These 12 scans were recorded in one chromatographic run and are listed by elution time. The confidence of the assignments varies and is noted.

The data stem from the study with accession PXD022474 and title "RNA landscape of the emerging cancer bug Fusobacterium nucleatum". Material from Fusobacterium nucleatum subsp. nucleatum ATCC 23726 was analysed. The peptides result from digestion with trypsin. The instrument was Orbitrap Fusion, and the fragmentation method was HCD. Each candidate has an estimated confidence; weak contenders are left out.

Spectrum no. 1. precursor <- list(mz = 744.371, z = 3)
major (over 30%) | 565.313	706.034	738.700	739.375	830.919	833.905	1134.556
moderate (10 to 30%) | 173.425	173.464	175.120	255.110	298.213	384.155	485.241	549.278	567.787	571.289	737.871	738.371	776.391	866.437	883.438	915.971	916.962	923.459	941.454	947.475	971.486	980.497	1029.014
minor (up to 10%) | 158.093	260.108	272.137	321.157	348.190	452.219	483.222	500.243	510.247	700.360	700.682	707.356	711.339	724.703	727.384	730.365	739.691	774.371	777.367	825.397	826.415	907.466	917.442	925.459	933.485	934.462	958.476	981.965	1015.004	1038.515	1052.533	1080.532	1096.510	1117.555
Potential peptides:
1) DREVAPAW(+15.99)RPNGSVDVQYR (70%)
2) something unlisted (30%)
Marked peaks: 175.120 is y1; 565.313 is y4; 866.437 is y7; 923.459 is y8; 1134.556 is y10; 567.787 is y10 2+; 830.919 is y14 2+; 915.971 is y16 2+; 980.497 is y17 2+; 706.034 is y18 3+; 272.137 is b2; 500.243 is b4; 571.289 is b5; 739.375 is b7; 941.454 is b8; 549.278 is b9 2+; 776.391 is b14 2+; 833.905 is b15 2+; 883.438 is b16 2+; 947.475 is b17 2+; 1029.014 is b18 2+; 158.093 is y1-NH3; 321.157 is y2-NH3; 510.247 is y9-H2O 2+; 1117.555 is y10-NH3; 737.871 is y12-H2O 2+; 907.466 is y16-NH3 2+; 971.486 is y17-H2O 2+; 255.110 is b2-NH3; 384.155 is b3-NH3; 483.222 is b4-NH3; 1080.532 is b9-NH3; 825.397 is b15-NH3 2+; 738.371 is p-H2O 3+; 738.700 is p-NH3 3+

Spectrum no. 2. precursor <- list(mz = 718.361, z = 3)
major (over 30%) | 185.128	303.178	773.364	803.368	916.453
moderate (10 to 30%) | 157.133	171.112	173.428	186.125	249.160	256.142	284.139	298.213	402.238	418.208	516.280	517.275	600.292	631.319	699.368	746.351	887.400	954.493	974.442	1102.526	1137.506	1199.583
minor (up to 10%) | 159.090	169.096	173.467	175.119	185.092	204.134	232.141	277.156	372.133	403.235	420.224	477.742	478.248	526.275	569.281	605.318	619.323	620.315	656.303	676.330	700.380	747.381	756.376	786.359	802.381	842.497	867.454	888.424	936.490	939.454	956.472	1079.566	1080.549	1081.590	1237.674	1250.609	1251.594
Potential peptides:
1) TPKKEDPASPWLGDNVN(+0.98)AGR (98%)
Molecular formula: C93H145N27O32; Taxon: Fusobacterium nucleatum; Order not shown by the fragments: T1-D6, P7-A8
Marked peaks: 175.119 is y1; 232.141 is y2; 303.178 is y3; 418.208 is y4; 517.275 is y5; 631.319 is y6; 746.351 is y7; 803.368 is y8; 916.453 is y9; 1102.526 is y10; 1199.583 is y11; 600.292 is y11 2+; 699.368 is b6; 867.454 is b8; 954.493 is b9; 477.742 is b9 2+; 526.275 is b10 2+; 619.323 is b11 2+; 936.490 is b9-H2O; 171.112 is a2; 169.096 is PA internal; 185.092 is SP internal; 284.139 is PW internal; 159.090 is immonium W; 478.248 is b9 2+ M+1

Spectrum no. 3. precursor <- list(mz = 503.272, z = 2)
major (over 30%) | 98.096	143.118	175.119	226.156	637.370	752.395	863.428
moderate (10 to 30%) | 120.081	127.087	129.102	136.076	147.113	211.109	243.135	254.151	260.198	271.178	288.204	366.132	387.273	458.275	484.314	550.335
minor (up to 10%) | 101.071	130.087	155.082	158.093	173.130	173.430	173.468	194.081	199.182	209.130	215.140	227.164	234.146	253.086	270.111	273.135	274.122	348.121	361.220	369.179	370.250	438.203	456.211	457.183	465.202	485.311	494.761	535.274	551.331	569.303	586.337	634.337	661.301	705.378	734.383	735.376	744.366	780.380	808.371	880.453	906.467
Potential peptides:
1) (+26.02)-VQDSYVLR (90%)
Taxon: Fusobacterium nucleatum; Order not shown by the fragments: none
Marked peaks: 175.119 is y1; 288.204 is y2; 387.273 is y3; 550.335 is y4; 637.370 is y5; 752.395 is y6; 880.453 is y7; 254.151 is b2; 369.179 is b3; 456.211 is b4; 158.093 is y1-NH3; 271.178 is y2-NH3; 370.250 is y3-NH3; 734.383 is y6-H2O; 735.376 is y6-NH3; 863.428 is y7-NH3; 438.203 is b4-H2O; 98.096 is a1; 226.156 is a2; 494.761 is p-NH3 2+; 348.121 is DSY-H2O internal; 366.132 is DSY internal; 465.202 is DSYV internal; 101.071 is immonium Q; 136.076 is immonium Y

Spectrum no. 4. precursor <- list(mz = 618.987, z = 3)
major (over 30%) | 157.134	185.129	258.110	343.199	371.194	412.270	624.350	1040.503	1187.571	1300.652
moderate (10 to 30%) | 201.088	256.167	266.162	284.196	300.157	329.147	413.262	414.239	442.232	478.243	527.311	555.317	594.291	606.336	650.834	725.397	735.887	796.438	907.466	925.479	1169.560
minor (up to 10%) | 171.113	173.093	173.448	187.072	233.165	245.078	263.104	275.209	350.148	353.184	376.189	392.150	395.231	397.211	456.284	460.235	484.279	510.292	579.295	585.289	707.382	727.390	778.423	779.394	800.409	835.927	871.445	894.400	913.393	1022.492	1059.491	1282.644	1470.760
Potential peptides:
1) IAAEGLIFDEATPDHKK (90%)
Molecular formula: C83H131N21O27; Order not shown by the fragments: P13-D14
Marked peaks: 275.209 is y2; 412.270 is y3; 624.350 is y5; 725.397 is y6; 796.438 is y7; 925.479 is y8; 1040.503 is y9; 1187.571 is y10; 594.291 is y10 2+; 1300.652 is y11; 650.834 is y11 2+; 707.382 is y12 2+; 1470.760 is y13; 735.887 is y13 2+; 800.409 is y14 2+; 835.927 is y15 2+; 871.445 is y16 2+; 185.129 is b2; 256.167 is b3; 442.232 is b5; 555.317 is b6; 606.336 is y5-H2O; 778.423 is y7-H2O; 907.466 is y8-H2O; 1022.492 is y9-H2O; 1169.560 is y10-H2O; 585.289 is y10-H2O 2+; 1282.644 is y11-H2O; 157.134 is a2; 414.239 is a5; 171.113 is GL internal; 173.093 is AT internal; 187.072 is EG internal; 201.088 is AE internal; 245.078 is DE internal; 258.110 is AEG internal; 263.104 is FD internal; 266.162 is HK internal; 284.196 is GLI internal; 300.157 is EGL internal; 329.147 is AAEG internal; 350.148 is PDH internal; 371.194 is AEGL internal; 376.189 is IFD internal; 392.150 is FDE internal; 478.243 is PDHK internal

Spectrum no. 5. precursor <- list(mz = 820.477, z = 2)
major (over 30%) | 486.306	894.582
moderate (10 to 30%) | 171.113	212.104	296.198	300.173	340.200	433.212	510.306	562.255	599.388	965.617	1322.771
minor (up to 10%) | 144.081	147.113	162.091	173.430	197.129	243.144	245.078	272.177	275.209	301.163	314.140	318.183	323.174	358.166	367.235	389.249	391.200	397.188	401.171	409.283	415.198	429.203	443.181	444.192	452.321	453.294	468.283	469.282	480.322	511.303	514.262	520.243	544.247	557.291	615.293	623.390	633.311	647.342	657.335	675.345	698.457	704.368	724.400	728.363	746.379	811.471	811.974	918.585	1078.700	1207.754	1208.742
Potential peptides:
1) (+42.01)-FKDEIAPVVIPNKK (80%)
2) FK(+42.01)DEIAPVVIPNKK (5%)
3) something unlisted (15%)
The fragments leave the site open.
Taxon: Fusobacterium nucleatum
Marked peaks under the best match: 147.113 is y1; 275.209 is y2; 389.249 is y3; 486.306 is y4; 599.388 is y5; 698.457 is y6; 894.582 is y8; 965.617 is y9; 1078.700 is y10; 1207.754 is y11; 1322.771 is y12; 318.183 is b2; 433.212 is b3; 562.255 is b4; 675.345 is b5; 746.379 is b6; 469.282 is y4-NH3; 300.173 is b2-H2O; 415.198 is b3-H2O; 544.247 is b4-H2O; 657.335 is b5-H2O; 728.363 is b6-H2O; 162.091 is a1; 647.342 is a5; 811.471 is p-H2O 2+; 811.974 is p-NH3 2+; 197.129 is PV internal; 212.104 is PN internal; 243.144 is NK internal; 245.078 is DE internal; 296.198 is PVV internal; 340.200 is PNK internal; 367.235 is APVV internal; 409.283 is PVVI internal; 429.203 is DEIA internal

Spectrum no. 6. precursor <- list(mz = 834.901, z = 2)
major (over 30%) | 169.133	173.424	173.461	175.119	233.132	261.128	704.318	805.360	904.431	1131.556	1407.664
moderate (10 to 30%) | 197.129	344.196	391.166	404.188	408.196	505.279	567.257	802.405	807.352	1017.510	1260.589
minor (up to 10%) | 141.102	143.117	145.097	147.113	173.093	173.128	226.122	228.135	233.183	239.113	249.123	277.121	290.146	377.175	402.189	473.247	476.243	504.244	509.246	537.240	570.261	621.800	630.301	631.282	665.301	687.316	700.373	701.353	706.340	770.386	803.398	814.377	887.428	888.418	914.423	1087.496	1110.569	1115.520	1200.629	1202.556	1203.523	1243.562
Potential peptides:
1) M(+15.99)IFENLVTHYNDR picked at isotope +1 (99%)
Molecular formula: C73H110N20O23S; Taxon: Fusobacterium nucleatum; Order not shown by the fragments: M1-I2
Marked peaks: 175.119 is y1; 290.146 is y2; 404.188 is y3; 567.257 is y4; 704.318 is y5; 805.360 is y6; 904.431 is y7; 1017.510 is y8; 1131.556 is y9; 1260.589 is y10; 1407.664 is y11; 261.128 is b2; 408.196 is b3; 537.240 is b4; 1243.562 is y10-NH3; 621.800 is y10-H2O 2+; 197.129 is b2-CH4SO; 344.196 is b3-CH4SO; 233.132 is a2; 509.246 is a4; 228.135 is NL internal; 239.113 is TH internal; 249.123 is FE-CO internal; 277.121 is FE internal; 504.244 is IFEN internal

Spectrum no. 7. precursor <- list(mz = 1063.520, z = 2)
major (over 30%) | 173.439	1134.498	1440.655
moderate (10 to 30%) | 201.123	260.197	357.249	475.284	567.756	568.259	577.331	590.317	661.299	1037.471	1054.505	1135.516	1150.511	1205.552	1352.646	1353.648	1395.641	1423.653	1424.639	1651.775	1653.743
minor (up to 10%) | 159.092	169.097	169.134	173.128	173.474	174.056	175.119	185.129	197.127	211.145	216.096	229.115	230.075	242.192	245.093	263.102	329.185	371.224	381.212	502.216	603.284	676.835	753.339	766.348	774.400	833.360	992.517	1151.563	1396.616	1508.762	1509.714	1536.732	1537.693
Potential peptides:
1) (+42.01)-YGITREEQDAFALDSQLK (30%)
2) something unlisted (70%)
Marked peaks: 260.197 is y2; 475.284 is y4; 590.317 is y5; 263.102 is b2; 1134.498 is b9; 567.756 is b9 2+; 1205.552 is b10; 603.284 is b10 2+; 1423.653 is b12; 1536.732 is b13; 1651.775 is b14; 371.224 is y3-NH3; 245.093 is b2-H2O; 1054.505 is p-H2O 2+; 329.185 is SQL internal; 568.259 is b9 2+ M+1

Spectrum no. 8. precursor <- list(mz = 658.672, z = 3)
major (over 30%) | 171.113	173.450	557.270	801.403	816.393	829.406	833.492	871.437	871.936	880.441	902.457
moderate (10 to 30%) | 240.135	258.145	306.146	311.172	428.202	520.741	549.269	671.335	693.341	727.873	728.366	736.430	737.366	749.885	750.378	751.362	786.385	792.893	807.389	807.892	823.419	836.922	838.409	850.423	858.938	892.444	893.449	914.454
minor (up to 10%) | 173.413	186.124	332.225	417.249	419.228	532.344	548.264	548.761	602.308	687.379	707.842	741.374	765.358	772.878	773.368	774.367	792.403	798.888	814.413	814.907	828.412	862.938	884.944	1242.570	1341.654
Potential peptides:
1) GISAFIVEANTPGFSIGKK and a calcium ion in place of two protons (+37.947 Da), position not fixed by the fragments (90%)
Taxon: Fusobacterium nucleatum
Marked peaks: 532.344 is y5; 736.430 is y7; 833.492 is y8; 417.249 is y8 2+; 693.341 is y13 2+; 749.885 is y14 2+; 823.419 is y15 2+; 858.938 is y16 2+; 902.457 is y17 2+; 171.113 is b2; 258.145 is b3; 914.454 is b18 2+; 741.374 is y14-NH3 2+; 814.413 is y15-H2O 2+; 814.907 is y15-NH3 2+; 850.423 is y16-NH3 2+; 893.449 is y17-H2O 2+; 240.135 is b3-H2O; 311.172 is b4-H2O; 306.146 is SAF internal; 419.228 is ISAF internal

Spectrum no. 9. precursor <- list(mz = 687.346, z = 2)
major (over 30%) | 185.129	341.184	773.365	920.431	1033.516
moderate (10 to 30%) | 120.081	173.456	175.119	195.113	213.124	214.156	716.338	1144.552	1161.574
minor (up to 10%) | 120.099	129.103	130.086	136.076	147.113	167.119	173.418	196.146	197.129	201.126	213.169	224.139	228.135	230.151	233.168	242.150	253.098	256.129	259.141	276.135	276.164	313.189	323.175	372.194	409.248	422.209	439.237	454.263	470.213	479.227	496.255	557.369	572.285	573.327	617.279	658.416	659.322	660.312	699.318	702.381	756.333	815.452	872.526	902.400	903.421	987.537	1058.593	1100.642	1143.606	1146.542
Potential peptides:
1) (+42.01)-AVQIFGGYGYTR (85%)
2) something unlisted (15%)
Molecular formula: C64H92N16O18; Taxon: Fusobacterium nucleatum; Order not shown by the fragments: A1-V2
Marked peaks: 175.119 is y1; 276.164 is y2; 439.237 is y3; 496.255 is y4; 659.322 is y5; 716.338 is y6; 773.365 is y7; 920.431 is y8; 1033.516 is y9; 1161.574 is y10; 213.124 is b2; 341.184 is b3; 454.263 is b4; 259.141 is y2-NH3; 422.209 is y3-NH3; 479.227 is y4-NH3; 699.318 is y6-NH3; 756.333 is y7-NH3; 1144.552 is y10-NH3; 572.285 is y10-H2O 2+; 195.113 is b2-H2O; 323.175 is b3-H2O; 185.129 is a2; 313.189 is a3; 214.156 is QI-CO internal; 228.135 is VQ internal; 242.150 is QI internal; 120.081 is immonium F; 136.076 is immonium Y

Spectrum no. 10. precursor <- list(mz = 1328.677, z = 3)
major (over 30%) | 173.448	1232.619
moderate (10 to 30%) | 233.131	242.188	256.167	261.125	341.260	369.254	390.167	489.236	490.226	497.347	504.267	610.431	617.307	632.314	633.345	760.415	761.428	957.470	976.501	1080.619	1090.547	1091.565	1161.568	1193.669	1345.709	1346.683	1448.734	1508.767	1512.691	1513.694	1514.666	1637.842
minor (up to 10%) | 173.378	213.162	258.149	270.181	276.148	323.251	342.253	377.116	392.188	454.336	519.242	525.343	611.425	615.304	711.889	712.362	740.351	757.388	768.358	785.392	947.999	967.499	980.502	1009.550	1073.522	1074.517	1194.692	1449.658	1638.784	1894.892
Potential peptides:
1) IKVIGVGGGGGNAINDM(+15.99)LYSGVTGVEYIAANTDKQDLEK picked at isotope +1 (90%)
Molecular formula: C172H280N46O60S; Taxon: Fusobacterium nucleatum; Order not shown by the fragments: I1-K2, G5-V6, G7-A13, I14-D16, L18-E26, T32-D33, D36-K39
Marked peaks: 504.267 is y4; 632.314 is y5; 760.415 is y6; 976.501 is y8; 1090.547 is y9; 1161.568 is y10; 1232.619 is y11; 1345.709 is y12; 1508.767 is y13; 242.188 is b2; 341.260 is b3; 454.336 is b4; 610.431 is b6; 1080.619 is b13; 711.889 is b16 2+; 785.392 is b17 2+; 258.149 is y2-H2O; 615.304 is y5-NH3; 1073.522 is y9-NH3; 256.167 is IAA internal; 270.181 is VIG internal; 377.116 is NDM(+15.99) internal; 1074.517 is y9-NH3 M+1

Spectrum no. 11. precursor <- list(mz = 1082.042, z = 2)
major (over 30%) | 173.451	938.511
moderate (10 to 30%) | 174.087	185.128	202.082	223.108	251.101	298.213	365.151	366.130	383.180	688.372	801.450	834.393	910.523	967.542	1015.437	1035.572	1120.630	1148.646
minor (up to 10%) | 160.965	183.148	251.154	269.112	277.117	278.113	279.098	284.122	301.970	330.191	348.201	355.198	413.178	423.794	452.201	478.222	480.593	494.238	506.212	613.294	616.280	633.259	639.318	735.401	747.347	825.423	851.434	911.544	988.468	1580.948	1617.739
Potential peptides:
1) LALFENIHPIPEGVSYNSY (99%)
Molecular formula: C101H147N23O30; Taxon: Fusobacterium nucleatum; Order not shown by the fragments: L1-A2, F4-N6, P11-V14, S15-N17, S18-Y19
Marked peaks: 269.112 is y2; 633.259 is y5; 1015.437 is y9; 185.128 is b2; 298.213 is b3; 688.372 is b6; 801.450 is b7; 938.511 is b8; 1035.572 is b9; 1148.646 is b10; 251.101 is y2-H2O; 366.130 is y3-NH3; 284.122 is PEG internal; 348.201 is IHP internal; 494.238 is ENIH internal

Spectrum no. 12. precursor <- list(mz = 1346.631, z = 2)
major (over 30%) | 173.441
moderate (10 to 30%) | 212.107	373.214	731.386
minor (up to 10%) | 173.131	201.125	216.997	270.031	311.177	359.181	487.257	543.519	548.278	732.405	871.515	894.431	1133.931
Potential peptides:
1) SIVNPN(+0.98)VFGYYDGLEEYPFNPEK (25%)
2) SIVN(+0.98)PNVFGYYDGLEEYPFNPEK (20%)
3) SIVNPNVFGYYDGLEEYPFNPEK picked at isotope +1 (15%)
4) something unlisted (40%)
The extra dalton could be deamidation or an isotope peak.
Marked peaks under the best match: 373.214 is y3; 487.257 is y4; 731.386 is y6; 894.431 is y7; 201.125 is b2; 173.131 is a2; 311.177 is VNP internal